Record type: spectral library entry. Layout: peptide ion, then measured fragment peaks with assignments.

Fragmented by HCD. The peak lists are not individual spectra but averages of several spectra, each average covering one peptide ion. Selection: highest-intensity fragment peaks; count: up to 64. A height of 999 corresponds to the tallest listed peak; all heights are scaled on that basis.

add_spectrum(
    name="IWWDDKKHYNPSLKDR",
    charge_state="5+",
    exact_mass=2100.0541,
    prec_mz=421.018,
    peak_mz=[141.102, 158.059, 159.091, 165.026, 165.668, 170.059, 175.118, 179.628, 231.123, 250.530, 259.772, 272.174, 290.142, 300.169, 342.935, 358.206, 375.952, 376.201, 377.195, 417.612, 418.237, 446.970, 447.222, 451.228, 451.480, 454.478, 460.719, 462.592, 462.919, 480.876, 489.503, 493.491, 493.742, 497.747, 497.997, 500.933, 501.606, 531.322, 539.276, 543.270, 565.291, 595.960, 601.301, 608.962, 613.963, 614.633, 618.345, 636.281, 714.795, 715.407, 1373.427, 1567.811, 1997.337],
    intensity=[78, 29, 307, 33, 40, 71, 186, 35, 58, 32, 34, 99, 59, 101, 48, 78, 696, 399, 55, 72, 206, 361, 283, 683, 451, 46, 74, 171, 58, 45, 50, 702, 550, 982, 999, 101, 51, 72, 286, 86, 60, 50, 430, 79, 69, 517, 46, 47, 55, 217, 53, 57, 67],
    ann=["", "", "imm. W", "", "", "", "y1", "", "", "", "", "a2", "y2", "b2", "", "y6++", "", "", "y9+++", "p-NH3^5", "y3", "", "", "", "", "", "", "y11+++", "y11+++ isotope", "", "", "", "", "", "", "y12+++", "", "y4", "y13+++", "int(KHYN)", "y9++", "", "y14+++", "", "", "", "", "", "", "y6", "", "", ""]
)
Conf.: almost certain, 99%

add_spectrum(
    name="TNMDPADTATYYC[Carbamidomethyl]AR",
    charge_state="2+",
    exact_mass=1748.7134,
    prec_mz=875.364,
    peak_mz=[129.065, 130.704, 141.102, 145.710, 167.908, 169.096, 171.075, 172.070, 175.118, 175.190, 188.102, 198.086, 199.071, 216.097, 218.973, 240.476, 246.089, 246.154, 247.072, 254.112, 284.123, 302.116, 329.126, 330.110, 347.136, 361.114, 367.156, 373.149, 399.148, 406.185, 444.152, 445.137, 462.164, 474.354, 500.209, 557.254, 569.252, 570.246, 635.775, 644.783, 693.784, 702.310, 732.305, 833.358, 834.350, 904.392, 1005.442, 1103.459, 1120.466, 1132.576, 1191.514, 1270.568, 1288.556, 1386.586, 1403.580, 1534.637],
    intensity=[36, 10, 21, 12, 11, 75, 22, 24, 26, 12, 27, 26, 32, 898, 13, 14, 36, 62, 21, 109, 216, 36, 24, 149, 139, 58, 17, 16, 37, 81, 63, 104, 187, 18, 21, 19, 121, 29, 90, 208, 19, 22, 115, 269, 124, 190, 245, 20, 201, 27, 112, 72, 999, 25, 158, 34],
    ann=["", "", "int(PA-CO)", "", "", "int(PA)", "", "", "y1", "", "a2", "b2-H2O", "b2-NH3", "b2", "", "", "int(NM)", "y2", "int(MD)", "", "int(DPA)", "", "b3-H2O", "b3-NH3", "b3", "int(NMD)", "", "", "int(DPAD)", "y3", "b4-H2O", "b4-NH3", "b4", "", "", "int(PADTAT)", "y4", "y4 isotope", "y11-H2O++", "y11++", "y12-NH3++", "", "y5", "y6", "y6 isotope", "y7", "y8", "", "y9", "", "y10", "", "y11", "", "y12", "y13"]
)
Conf.: almost certain, 99%